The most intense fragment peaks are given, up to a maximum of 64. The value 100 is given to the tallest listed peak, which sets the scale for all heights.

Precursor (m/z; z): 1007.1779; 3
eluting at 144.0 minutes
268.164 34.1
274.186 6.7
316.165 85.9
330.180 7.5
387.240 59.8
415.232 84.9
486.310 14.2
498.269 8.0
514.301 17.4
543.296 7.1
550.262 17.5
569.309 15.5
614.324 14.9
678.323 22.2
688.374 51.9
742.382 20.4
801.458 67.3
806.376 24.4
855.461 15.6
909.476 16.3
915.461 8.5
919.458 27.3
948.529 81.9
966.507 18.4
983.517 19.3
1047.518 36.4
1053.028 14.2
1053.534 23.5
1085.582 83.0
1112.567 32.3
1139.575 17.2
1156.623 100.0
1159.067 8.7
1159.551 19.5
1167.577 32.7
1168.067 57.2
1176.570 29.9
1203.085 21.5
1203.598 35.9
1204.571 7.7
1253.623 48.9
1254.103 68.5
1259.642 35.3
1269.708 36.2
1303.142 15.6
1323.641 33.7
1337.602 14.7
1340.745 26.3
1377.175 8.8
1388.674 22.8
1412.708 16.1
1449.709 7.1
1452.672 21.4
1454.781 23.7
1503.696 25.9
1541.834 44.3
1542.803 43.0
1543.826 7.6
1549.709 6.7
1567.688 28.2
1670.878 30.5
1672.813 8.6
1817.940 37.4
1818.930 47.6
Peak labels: 688.374 [y6] | 801.458 [y7 +L] | 948.529 [y8 +F] | 1085.582 [y9 +H] | 543.296 [y9++] | 1156.623 [y10 +A] | 1269.708 [y11 +I] | 1340.745 [y12 +A] | 1454.781 [y13 +N] | 1541.834 [y14 +S] | 1670.878 [y15 +E] | 1817.940 [y16 +F] | 909.476 [y16++] | 1053.028 [y18++ +C[Propionamide]I] | 1167.577 [y21++ +GGD] | 1203.085 [y22++ +A] | 1253.623 [y23++ +T] | 1303.142 [y24++ +V] | 268.164 [b3 +VPA] | 415.232 [b4 +F] | 514.301 [b5 +V] | 915.461 [b10] | 614.324 [y5-NH3] | 1139.575 [y10-NH3] | 1159.067 [y21-NH3++] | 387.240 [a4] | 486.310 [a5] | 316.165 [internal-PAF] | 1053.534 [y18++ isotope] | 1818.930 [y16 isotope]
Sequences that fit:
- VPAFVTAGGDC[Propionamide]IFESNAIAHFLGNTQLR | 75%

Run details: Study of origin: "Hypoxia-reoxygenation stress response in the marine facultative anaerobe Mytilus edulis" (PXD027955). The origin of the sample is Mytilus edulis. Recorded for this sample: material: digestive gland mitochondria; extract: phosphoprotein enrichment; treatment: normoxic control. Enzymatic digestion was performed using trypsin. Acquired on Q Exactive.